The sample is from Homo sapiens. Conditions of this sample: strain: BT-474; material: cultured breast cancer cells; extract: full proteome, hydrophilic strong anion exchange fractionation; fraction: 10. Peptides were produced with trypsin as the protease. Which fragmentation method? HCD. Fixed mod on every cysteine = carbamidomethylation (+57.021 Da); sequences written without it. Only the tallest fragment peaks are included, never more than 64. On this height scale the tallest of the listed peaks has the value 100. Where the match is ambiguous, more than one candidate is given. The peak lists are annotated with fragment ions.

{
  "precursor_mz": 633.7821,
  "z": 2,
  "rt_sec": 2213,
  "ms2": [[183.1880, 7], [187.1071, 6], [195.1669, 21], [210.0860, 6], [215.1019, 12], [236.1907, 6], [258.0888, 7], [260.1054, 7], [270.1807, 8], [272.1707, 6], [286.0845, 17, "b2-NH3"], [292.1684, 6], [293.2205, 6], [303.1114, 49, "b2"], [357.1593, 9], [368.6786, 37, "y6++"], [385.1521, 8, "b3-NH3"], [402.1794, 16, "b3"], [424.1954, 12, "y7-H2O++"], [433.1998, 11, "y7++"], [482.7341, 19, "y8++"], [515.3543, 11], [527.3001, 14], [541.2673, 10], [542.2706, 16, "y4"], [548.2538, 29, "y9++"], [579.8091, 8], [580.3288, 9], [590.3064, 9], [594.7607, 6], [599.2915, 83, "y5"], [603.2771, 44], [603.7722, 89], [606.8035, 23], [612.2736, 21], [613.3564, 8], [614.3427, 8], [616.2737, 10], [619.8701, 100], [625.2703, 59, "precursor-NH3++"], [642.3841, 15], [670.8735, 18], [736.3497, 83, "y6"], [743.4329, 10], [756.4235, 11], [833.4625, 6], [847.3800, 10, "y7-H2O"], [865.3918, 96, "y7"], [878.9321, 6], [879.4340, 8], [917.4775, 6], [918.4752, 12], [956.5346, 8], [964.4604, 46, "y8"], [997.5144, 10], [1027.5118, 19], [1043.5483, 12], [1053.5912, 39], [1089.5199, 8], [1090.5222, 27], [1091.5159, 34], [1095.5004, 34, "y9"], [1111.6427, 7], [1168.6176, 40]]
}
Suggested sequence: (carb)-QMVEHGGFYR (90%)
Modified residues: carbamylation on the N-terminus; Chemical formula: C55H79N17O16S; Precursor mass error: -9.1 ppm; Bond coverage: 6 of 9; Protein match: Cytoplasmic dynein 1 heavy chain 1 (DYNC1H1, Q14204); Location: 2685-2694; Protein's organism: Homo sapiens; Order not fixed by the main ion series: G7-R10